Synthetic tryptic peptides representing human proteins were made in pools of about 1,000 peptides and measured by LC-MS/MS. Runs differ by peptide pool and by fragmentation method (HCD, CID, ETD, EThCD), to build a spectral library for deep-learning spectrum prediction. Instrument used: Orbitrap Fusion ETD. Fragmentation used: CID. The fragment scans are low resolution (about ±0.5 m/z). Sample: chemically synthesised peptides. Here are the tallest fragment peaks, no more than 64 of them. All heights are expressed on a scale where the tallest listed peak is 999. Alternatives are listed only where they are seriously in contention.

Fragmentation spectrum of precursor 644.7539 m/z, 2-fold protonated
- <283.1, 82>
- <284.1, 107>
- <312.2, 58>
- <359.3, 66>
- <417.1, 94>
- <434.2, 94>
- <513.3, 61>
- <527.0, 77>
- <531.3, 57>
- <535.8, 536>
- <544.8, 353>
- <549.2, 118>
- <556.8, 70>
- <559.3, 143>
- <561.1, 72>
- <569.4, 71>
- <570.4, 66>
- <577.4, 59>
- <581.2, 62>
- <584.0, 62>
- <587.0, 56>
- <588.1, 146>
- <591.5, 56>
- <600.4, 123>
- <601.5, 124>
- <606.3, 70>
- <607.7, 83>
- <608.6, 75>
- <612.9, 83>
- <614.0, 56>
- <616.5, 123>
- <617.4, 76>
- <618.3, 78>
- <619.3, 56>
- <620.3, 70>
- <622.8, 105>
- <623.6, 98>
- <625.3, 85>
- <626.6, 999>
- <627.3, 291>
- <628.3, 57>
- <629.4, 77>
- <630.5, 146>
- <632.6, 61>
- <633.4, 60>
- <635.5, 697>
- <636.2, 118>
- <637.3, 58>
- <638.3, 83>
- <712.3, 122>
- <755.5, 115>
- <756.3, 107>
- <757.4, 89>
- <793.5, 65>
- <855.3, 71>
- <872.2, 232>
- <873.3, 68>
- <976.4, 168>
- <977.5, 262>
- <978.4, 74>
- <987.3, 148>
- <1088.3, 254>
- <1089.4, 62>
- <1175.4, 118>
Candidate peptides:
1. ISTDC(+57.02)YDMFH - 99%
Mods: carbamidomethylation on C5
Monoisotopic mass: 1287.4900 Da
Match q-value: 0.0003
Measured neutral mass: 1287.493 Da
Residues whose order the peaks leave open: M8-H10
What each peak is:
284.1 b3-18
417.1 b4
434.2 y3
531.3 y4-18
535.8 y8-18^2
544.8 y8^2
549.2 y4
559.3 b5-18
588.1 y9^2
635.5 p-18^2
712.3 y5
855.3 b7
872.2 y6
873.3 y6 iso1
987.3 y7
1088.3 y8
1089.4 y8 iso1
1175.4 y9